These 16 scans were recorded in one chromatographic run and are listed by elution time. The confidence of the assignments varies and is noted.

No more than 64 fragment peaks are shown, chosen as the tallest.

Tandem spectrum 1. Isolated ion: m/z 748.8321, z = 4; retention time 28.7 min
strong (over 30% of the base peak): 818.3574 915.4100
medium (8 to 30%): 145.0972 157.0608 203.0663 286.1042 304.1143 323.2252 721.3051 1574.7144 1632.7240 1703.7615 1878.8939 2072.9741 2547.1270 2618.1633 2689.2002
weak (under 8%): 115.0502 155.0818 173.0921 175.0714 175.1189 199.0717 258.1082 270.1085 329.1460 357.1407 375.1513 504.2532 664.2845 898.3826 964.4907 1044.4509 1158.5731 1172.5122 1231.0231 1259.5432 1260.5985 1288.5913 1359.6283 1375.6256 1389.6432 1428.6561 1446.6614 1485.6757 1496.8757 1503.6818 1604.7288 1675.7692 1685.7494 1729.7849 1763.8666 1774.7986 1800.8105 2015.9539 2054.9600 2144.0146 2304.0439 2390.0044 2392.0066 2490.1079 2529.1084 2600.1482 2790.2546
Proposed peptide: [TMTpro]-SDTAAGGEC[Carbamidomethyl]AGHDSLSQEPPGC[Carbamidomethyl]SNQR
Confidence: 90%
Modified residues: a TMTpro tag on the N-terminus, carbamidomethylation on C9 and carbamidomethylation on C22
Peak identities: y_1 at 175.1189 | y_4 at 504.2532 | y_5 at 664.2845 | y_6 at 721.3051 | y_7 at 818.3574 | y_8 at 915.4100 | y_9 at 1044.4509 | y_10 at 1172.5122 | y_11 at 1259.5432 | y_8-NH3 at 898.3826

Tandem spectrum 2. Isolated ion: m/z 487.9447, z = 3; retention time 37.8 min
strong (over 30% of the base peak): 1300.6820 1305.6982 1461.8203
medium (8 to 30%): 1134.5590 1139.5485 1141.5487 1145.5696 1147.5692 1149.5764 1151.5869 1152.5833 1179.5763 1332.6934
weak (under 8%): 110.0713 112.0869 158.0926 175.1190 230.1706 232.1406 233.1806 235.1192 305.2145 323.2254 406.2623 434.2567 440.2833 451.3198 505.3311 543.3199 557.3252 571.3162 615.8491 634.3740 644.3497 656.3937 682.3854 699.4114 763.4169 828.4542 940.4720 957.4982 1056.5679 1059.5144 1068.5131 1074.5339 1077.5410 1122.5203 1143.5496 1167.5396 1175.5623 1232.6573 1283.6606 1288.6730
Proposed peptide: unknown

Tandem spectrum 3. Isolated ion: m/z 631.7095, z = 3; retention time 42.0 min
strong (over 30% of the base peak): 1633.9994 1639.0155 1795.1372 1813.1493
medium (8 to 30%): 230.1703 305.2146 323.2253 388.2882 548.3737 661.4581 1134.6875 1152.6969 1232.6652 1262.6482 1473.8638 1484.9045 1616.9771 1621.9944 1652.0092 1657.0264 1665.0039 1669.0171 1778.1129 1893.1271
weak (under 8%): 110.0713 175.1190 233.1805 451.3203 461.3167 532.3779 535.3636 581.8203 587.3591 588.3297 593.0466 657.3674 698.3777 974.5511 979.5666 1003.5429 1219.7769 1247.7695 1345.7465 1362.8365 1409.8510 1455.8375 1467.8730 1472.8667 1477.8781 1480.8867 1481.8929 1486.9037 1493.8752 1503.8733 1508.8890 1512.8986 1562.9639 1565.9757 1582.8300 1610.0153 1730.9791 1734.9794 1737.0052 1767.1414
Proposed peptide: [TMTpro]-RGS[Phospho]K[TMTpro]DLPK[TMTpro]
Confidence: 85%
Modified residues: a TMTpro tag on the N-terminus, phosphorylation on S3, a TMTpro tag on K4 and a TMTpro tag on K8
Peak identities: y_1 at 451.3203 | y_2 at 548.3737 | y_3 at 661.4581 | b_1 at 461.3167 | b_5 at 1232.6652 | b_6 at 1345.7465 | b_3-H3PO4 at 587.3591 | b_5-H3PO4 at 1134.6875 | b_6-H3PO4 at 1247.7695 | precursor at 1893.1271 | cleaved tag at 305.2146

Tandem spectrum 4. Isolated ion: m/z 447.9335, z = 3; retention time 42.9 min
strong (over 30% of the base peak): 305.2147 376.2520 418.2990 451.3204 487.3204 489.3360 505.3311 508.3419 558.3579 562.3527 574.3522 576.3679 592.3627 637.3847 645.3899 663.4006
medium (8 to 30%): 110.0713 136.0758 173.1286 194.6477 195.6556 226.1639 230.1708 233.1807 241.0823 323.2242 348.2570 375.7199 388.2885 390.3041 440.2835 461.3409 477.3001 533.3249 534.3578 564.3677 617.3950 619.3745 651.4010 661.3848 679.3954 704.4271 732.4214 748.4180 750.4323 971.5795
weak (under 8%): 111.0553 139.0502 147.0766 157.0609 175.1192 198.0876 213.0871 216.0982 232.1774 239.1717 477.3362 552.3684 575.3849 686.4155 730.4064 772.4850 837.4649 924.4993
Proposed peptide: [TMTpro]-LSSSET[Dehydrated]K[TMTpro]
Confidence: 50%
Alternative assignments: [TMTpro]-LSSSE[Dehydrated]TK[TMTpro] (confidence 40%)
Peak identities, assuming the first: y_1 at 451.3204 | y_1^2 at 226.1639 | y_2 at 534.3578 | y_3 at 663.4006 | y_4 at 750.4323 | y_4^2 at 375.7199 | y_5 at 837.4649 | y_6 at 924.4993 | b_1 at 418.2990 | b_2 at 505.3311 | b_3 at 592.3627 | b_4 at 679.3954 | y_3-H2O at 645.3899 | y_4-H2O at 732.4214 | b_2-H2O at 487.3204 | b_3-H2O at 574.3522 | b_4-H2O at 661.3848 | a_1 at 390.3041 | a_2 at 477.3362 | a_3 at 564.3677 | a_4 at 651.4010 | internal ET[Dehydrated] at 213.0871 | cleaved tag at 305.2147

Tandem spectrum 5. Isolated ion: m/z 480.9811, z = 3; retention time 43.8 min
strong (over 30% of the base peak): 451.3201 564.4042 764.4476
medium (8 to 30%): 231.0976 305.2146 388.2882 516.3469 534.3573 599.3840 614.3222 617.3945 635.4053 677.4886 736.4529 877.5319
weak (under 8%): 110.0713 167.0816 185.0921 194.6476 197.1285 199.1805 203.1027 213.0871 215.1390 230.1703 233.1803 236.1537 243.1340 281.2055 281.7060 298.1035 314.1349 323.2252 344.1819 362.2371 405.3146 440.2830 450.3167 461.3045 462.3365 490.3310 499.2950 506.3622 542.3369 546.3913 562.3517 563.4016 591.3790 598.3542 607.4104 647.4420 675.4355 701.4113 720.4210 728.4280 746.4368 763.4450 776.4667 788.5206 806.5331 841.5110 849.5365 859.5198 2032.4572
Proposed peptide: K[TMTpro]TTELIK[TMTpro]
Confidence: 80%
Alternative assignments: [TMTpro]-KTTELIK[TMTpro] (confidence 5%)
Peak identities, assuming the first: y_1 at 451.3201 | y_2 at 564.4042 | y_3 at 677.4886 | y_4 at 806.5331 | b_2 at 534.3573 | b_3 at 635.4053 | b_4 at 764.4476 | b_5 at 877.5319 | y_2-H2O at 546.3913 | y_4-H2O at 788.5206 | b_2-H2O at 516.3469 | b_3-H2O at 617.3945 | b_4-H2O at 746.4368 | b_5-H2O at 859.5198 | a_1 at 405.3146 | a_2 at 506.3622 | a_3 at 607.4104 | a_4 at 736.4529 | a_5 at 849.5365 | internal TT-H2O at 185.0921 | internal TT at 203.1027 | internal TE-H2O at 213.0871 | internal EL-CO at 215.1390 | internal TE at 231.0976 | internal EL at 243.1340 | internal TEL at 344.1819 | cleaved tag at 305.2146

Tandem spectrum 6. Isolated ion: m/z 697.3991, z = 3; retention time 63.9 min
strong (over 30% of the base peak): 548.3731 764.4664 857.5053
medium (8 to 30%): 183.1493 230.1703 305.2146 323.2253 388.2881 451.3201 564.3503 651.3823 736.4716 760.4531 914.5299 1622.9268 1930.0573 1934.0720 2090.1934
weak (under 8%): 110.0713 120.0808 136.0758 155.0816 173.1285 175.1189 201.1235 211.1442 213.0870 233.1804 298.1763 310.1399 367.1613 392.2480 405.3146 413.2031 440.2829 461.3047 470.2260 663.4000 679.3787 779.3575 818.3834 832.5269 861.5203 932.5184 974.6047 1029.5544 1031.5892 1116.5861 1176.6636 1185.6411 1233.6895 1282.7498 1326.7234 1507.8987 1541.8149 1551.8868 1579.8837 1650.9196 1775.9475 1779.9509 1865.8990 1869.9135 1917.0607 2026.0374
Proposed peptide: LSMK[TMTpro]PLSDGPPDPK[TMTpro]
Confidence: 99%
Modified residues: a TMTpro tag on K4 and a TMTpro tag on K14
Peak identities: y_1 at 451.3201 | y_2 at 548.3731 | y_3 at 663.4000 | y_4 at 760.4531 | y_5 at 857.5053 | y_6 at 914.5299 | y_7 at 1029.5544 | y_8 at 1116.5861 | y_10 at 1326.7234 | b_2 at 201.1235 | b_4 at 764.4664 | b_5 at 861.5203 | b_6 at 974.6047 | b_8 at 1176.6636 | b_9 at 1233.6895 | a_2 at 173.1285 | a_4 at 736.4716 | precursor at 2090.1934 | internal GP at 155.0816 | internal PL-CO at 183.1493 | internal PL at 211.1442 | internal PD at 213.0870 | internal PLS at 298.1763 | internal PPD at 310.1399 | internal DGPP at 367.1613 | internal PLSD at 413.2031 | internal PLSDG at 470.2260 | internal MK[TMTpro] at 564.3503 | internal SMK[TMTpro] at 651.3823 | cleaved tag at 305.2146

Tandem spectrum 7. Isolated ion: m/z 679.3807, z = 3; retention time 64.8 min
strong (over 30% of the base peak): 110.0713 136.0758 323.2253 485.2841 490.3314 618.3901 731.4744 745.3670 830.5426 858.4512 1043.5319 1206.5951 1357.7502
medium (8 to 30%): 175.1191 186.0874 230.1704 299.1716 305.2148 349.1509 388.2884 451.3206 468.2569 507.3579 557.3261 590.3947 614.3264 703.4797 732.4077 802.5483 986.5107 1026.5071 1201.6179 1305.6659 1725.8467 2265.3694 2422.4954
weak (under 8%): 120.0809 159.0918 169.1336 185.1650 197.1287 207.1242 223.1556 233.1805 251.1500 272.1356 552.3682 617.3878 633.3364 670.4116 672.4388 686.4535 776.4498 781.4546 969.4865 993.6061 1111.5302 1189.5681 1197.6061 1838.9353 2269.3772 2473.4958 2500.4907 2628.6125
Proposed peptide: K[TMTpro]GQLVYGQLMEPVNR
Confidence: 85%
Alternative assignments: [TMTpro]-KGQLVYGQLMEPVNR (confidence 15%)
Modified residues: a TMTpro tag on K1
Peak identities, assuming the first: y_1 at 175.1191 | y_4 at 485.2841 | y_5 at 614.3264 | y_6 at 745.3670 | y_7 at 858.4512 | y_8 at 986.5107 | y_9 at 1043.5319 | y_10 at 1206.5951 | y_11 at 1305.6659 | b_2 at 490.3314 | b_3 at 618.3901 | b_4 at 731.4744 | b_5 at 830.5426 | b_6 at 993.6061 | y_2-NH3 at 272.1356 | y_4-NH3 at 468.2569 | y_8-NH3 at 969.4865 | y_9-NH3 at 1026.5071 | y_10-NH3 at 1189.5681 | a_3 at 590.3947 | a_4 at 703.4797 | a_5 at 802.5483 | internal PV-CO at 169.1336 | internal GQ at 186.0874 | internal PV at 197.1287 | internal GQL at 299.1716 | internal YGQ at 349.1509 | immonium Y at 136.0758 | cleaved tag at 305.2148

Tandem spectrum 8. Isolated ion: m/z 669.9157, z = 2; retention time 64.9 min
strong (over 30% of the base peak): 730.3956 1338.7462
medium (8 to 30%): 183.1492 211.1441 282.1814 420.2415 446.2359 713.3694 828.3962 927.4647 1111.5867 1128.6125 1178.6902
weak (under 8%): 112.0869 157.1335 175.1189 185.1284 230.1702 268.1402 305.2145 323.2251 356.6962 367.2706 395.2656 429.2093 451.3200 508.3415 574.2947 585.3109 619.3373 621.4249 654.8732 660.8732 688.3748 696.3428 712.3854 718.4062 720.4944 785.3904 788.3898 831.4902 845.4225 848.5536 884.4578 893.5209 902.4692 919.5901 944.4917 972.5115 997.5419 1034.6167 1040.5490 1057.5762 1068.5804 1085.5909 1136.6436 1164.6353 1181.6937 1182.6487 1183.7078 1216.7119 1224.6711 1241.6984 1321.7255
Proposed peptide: [TMTpro]-N[Deamidated]AGAVIGK[TMTpro]
Confidence: 85%
Modified residues: a TMTpro tag on the N-terminus, deamidation on N1 and a TMTpro tag on K8
Peak identities: y_1 at 451.3200 | y_2 at 508.3415 | y_3 at 621.4249 | y_4 at 720.4944 | y_6 at 848.5536 | y_7 at 919.5901 | b_1 at 420.2415 | b_4 at 619.3373 | b_5 at 718.4062 | b_6 at 831.4902 | cleaved tag at 305.2145

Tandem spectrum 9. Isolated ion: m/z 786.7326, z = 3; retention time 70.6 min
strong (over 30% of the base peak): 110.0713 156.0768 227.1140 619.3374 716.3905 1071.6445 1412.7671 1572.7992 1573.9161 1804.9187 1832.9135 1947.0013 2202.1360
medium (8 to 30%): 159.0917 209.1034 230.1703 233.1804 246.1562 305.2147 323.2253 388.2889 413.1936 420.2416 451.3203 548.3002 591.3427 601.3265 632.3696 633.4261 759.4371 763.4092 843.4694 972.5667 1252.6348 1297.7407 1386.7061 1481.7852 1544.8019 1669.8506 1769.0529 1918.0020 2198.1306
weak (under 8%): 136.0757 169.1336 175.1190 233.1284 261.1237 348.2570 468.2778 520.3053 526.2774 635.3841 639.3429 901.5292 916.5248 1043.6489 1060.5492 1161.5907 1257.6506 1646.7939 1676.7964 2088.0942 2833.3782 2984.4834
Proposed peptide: [TMTpro]-YGNK[TMTpro]PEDC[Carbamidomethyl]PYLWAH
Confidence: 99%
Modified residues: a TMTpro tag on the N-terminus, a TMTpro tag on K4 and carbamidomethylation on C8
Peak identities: y_1 at 156.0768 | y_2 at 227.1140 | y_3 at 413.1936 | y_4 at 526.2774 | b_1 at 468.2778 | b_3 at 639.3429 | b_4 at 1071.6445 | b_6 at 1297.7407 | b_7 at 1412.7671 | b_8 at 1572.7992 | b_9 at 1669.8506 | b_10 at 1832.9135 | y_2-H2O at 209.1034 | a_4 at 1043.6489 | a_8 at 1544.8019 | a_10 at 1804.9187 | internal PY-CO at 233.1284 | internal PY at 261.1237 | immonium H at 110.0713 | immonium Y at 136.0757 | immonium W at 159.0917 | cleaved tag at 305.2147

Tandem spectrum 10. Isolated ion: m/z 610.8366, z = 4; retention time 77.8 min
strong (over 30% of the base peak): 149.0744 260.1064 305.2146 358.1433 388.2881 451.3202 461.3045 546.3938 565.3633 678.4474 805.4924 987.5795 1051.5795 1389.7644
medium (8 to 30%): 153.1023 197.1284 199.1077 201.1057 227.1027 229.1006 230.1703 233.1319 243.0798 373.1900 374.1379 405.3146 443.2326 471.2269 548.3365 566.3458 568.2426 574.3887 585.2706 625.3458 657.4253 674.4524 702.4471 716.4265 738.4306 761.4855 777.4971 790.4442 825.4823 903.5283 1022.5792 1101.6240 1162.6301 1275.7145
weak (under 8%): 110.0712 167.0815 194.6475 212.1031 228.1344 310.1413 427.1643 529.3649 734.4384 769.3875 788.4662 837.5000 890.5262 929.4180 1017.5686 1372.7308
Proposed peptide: MQLK[TMTpro]PMEINPEM[Oxidation]LNK[TMTpro]
Confidence: 95%
Modified residues: a TMTpro tag on K4, oxidation on M12 and a TMTpro tag on K15
Peak identities: y_1 at 451.3202 | y_2 at 565.3633 | y_3 at 678.4474 | y_4 at 825.4823 | y_6 at 1051.5795 | b_2 at 260.1064 | b_3 at 373.1900 | b_4 at 805.4924 | b_7 at 1162.6301 | b_8 at 1275.7145 | b_9 at 1389.7644 | y_2-NH3 at 548.3365 | y_4-CH4SO at 761.4855 | y_5-CH4SO at 890.5262 | y_6-CH4SO at 987.5795 | y_7-CH4SO at 1101.6240 | b_2-NH3 at 243.0798 | b_4-NH3 at 788.4662 | b_9-NH3 at 1372.7308 | a_4 at 777.4971 | internal PME at 358.1433 | internal PEM[Oxidation] at 374.1379 | internal PMEI at 471.2269 | internal PMEIN at 585.2706 | internal QLK[TMTpro] at 674.4524 | internal K[TMTpro]PME at 790.4442 | cleaved tag at 305.2146

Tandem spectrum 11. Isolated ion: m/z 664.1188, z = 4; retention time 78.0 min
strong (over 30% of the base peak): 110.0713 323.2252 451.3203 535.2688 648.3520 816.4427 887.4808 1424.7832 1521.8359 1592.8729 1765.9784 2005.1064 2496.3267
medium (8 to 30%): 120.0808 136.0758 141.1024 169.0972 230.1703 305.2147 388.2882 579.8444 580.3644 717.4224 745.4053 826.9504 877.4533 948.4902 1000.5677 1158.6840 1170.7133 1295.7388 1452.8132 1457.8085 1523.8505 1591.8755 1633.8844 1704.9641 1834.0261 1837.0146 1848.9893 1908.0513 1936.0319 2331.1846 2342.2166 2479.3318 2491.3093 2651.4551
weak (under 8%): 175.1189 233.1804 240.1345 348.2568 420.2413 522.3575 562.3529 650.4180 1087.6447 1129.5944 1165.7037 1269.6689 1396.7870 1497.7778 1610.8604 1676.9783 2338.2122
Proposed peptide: unidentified

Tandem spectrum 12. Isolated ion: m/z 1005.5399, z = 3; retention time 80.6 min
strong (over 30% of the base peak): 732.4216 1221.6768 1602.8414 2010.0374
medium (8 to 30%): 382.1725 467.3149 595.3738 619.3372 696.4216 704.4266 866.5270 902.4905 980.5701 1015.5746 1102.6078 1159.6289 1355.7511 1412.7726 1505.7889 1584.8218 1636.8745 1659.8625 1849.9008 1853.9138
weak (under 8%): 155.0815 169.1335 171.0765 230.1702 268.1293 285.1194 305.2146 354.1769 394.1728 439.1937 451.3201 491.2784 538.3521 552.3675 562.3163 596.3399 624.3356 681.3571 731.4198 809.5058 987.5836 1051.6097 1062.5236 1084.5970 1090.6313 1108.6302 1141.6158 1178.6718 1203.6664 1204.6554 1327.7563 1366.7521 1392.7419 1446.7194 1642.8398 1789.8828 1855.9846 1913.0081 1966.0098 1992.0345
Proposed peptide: not identified

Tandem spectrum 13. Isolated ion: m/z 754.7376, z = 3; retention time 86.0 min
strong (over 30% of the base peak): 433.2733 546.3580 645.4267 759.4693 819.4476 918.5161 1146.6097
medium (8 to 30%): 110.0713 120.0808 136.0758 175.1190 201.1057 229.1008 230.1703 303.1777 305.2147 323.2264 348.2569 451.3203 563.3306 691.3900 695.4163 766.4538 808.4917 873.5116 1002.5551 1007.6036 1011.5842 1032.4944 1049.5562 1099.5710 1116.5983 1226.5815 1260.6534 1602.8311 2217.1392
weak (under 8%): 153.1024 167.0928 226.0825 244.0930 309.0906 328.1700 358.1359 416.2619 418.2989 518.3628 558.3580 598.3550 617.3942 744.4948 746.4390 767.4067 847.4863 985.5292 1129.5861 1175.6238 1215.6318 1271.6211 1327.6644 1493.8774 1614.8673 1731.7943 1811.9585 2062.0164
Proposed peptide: [TMTpro]-QIVNNENPMVQQFIQR
Confidence: 99%
Modified residues: a TMTpro tag on the N-terminus
Peak identities: y_1 at 175.1190 | y_2 at 303.1777 | y_3 at 416.2619 | y_4 at 563.3306 | y_5 at 691.3900 | y_6 at 819.4476 | y_7 at 918.5161 | y_8 at 1049.5562 | y_9 at 1146.6097 | y_10 at 1260.6534 | b_1 at 433.2733 | b_2 at 546.3580 | b_3 at 645.4267 | b_4 at 759.4693 | b_5 at 873.5116 | b_6 at 1002.5551 | b_7 at 1116.5983 | y_9-NH3 at 1129.5861 | b_6-NH3 at 985.5292 | b_7-NH3 at 1099.5710 | b_9-NH3 at 1327.6644 | a_2 at 518.3628 | internal PM-CO at 201.1057 | internal NE-H2O at 226.0825 | internal PM at 229.1008 | internal NE at 244.0930 | internal PMV at 328.1700 | internal NNE at 358.1359 | immonium F at 120.0808 | cleaved tag at 305.2147

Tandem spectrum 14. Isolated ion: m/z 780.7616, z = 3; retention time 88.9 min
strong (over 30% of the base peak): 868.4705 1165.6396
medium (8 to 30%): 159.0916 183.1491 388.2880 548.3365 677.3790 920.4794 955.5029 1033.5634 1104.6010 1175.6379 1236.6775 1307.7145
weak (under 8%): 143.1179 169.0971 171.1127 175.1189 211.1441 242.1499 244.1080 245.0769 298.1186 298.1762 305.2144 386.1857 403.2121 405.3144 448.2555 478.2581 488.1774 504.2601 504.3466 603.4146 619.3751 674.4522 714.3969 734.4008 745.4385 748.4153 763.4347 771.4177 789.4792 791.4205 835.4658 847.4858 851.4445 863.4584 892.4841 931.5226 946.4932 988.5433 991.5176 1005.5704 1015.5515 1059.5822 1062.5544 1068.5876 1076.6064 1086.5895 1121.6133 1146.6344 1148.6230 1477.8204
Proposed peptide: K[TMTpro]DEWGLAAPISPGPLTPMR
Confidence: 98%
Modified residues: a TMTpro tag on K1
Peak identities: y_1 at 175.1189 | y_3 at 403.2121 | y_4 at 504.2601 | y_6 at 714.3969 | y_7 at 771.4177 | y_8 at 868.4705 | y_9 at 955.5029 | y_9^2 at 478.2581 | y_10 at 1068.5876 | y_11 at 1165.6396 | y_12 at 1236.6775 | y_13 at 1307.7145 | y_15 at 1477.8204 | b_2 at 548.3365 | b_3 at 677.3790 | b_4 at 863.4584 | b_5 at 920.4794 | b_6 at 1033.5634 | b_7 at 1104.6010 | b_8 at 1175.6379 | y_3-NH3 at 386.1857 | y_8-NH3 at 851.4445 | y_11-NH3 at 1148.6230 | b_6-H2O at 1015.5515 | b_7-H2O at 1086.5895 | a_1 at 405.3144 | a_4 at 835.4658 | a_5 at 892.4841 | a_6 at 1005.5704 | a_7 at 1076.6064 | internal GL-CO at 143.1179 | internal AP at 169.0971 | internal GL at 171.1127 | internal PI-CO at 183.1491 | internal PI at 211.1441 | internal GLA at 242.1499 | internal WG at 244.1080 | internal DE at 245.0769 | internal PIS at 298.1762 | internal DEWG at 488.1774 | immonium W at 159.0916 | cleaved tag at 305.2144

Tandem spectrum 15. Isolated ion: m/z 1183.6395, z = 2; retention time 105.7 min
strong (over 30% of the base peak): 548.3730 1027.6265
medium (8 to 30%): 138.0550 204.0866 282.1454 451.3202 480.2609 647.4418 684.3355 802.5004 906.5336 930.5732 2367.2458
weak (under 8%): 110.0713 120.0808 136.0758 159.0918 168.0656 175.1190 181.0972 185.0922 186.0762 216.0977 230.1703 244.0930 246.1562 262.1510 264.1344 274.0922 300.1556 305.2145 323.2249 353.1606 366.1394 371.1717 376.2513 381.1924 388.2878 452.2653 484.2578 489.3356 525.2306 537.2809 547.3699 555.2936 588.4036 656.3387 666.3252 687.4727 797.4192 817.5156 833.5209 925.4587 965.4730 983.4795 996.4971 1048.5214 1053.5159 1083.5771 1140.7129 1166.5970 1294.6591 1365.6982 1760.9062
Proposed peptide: NEPTTPSWLAEIPPWVPK[TMTpro]
Confidence: 90%
Modified residues: a TMTpro tag on K18
Peak identities: y_1 at 451.3202 | y_2 at 548.3730 | y_3 at 647.4418 | y_4 at 833.5209 | y_5 at 930.5732 | y_6 at 1027.6265 | y_7 at 1140.7129 | b_2 at 244.0930 | b_5-H2O at 525.2306 | a_2 at 216.0977 | internal PS at 185.0922 | internal PTT-H2O at 282.1454 | internal PTT at 300.1556 | internal PSW-H2O at 353.1606 | internal PSW at 371.1717 | internal PPW at 381.1924 | internal PPWV at 480.2609 | internal PSWL at 484.2578 | internal PSWLA at 555.2936 | internal PSWLAE at 684.3355 | immonium W at 159.0918 | cleaved tag at 305.2145

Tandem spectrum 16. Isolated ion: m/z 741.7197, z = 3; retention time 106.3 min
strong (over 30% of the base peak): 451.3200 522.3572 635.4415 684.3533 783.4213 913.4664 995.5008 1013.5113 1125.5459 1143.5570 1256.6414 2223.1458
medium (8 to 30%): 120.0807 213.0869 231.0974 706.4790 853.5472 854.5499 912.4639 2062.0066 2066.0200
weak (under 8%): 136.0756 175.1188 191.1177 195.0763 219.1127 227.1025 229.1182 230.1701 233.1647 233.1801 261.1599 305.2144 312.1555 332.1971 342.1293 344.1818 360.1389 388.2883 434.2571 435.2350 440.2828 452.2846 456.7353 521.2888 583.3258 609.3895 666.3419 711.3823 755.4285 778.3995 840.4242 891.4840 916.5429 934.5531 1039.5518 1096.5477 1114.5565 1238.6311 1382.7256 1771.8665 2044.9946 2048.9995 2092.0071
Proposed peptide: [TMTpro]-FMQELTEMLGFRPYR with an M+1 precursor
Confidence: 85%
Modified residues: a TMTpro tag on the N-terminus
Peak identities: y_1 at 175.1188 | y_3 at 435.2350 | y_8 at 1039.5518 | y_11 at 1382.7256 | b_1 at 452.2846 | b_2 at 583.3258 | b_3 at 711.3823 | b_4 at 840.4242 | y_6-NH3 at 778.3995 | y_7-NH3 at 891.4840 | immonium F at 120.0807 | immonium Y at 136.0756 | cleaved tag at 305.2144

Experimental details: Origin (species): Rattus norvegicus. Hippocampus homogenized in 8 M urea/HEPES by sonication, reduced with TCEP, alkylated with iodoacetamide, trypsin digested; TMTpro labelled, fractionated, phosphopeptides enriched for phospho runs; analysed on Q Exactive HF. Sample details: material: hippocampus; time: young adult (8 weeks old at start); tmt mix: ethanol gavage and water gavage rats; fraction: 4. Cleavage enzyme: trypsin. The data come from Q Exactive HF.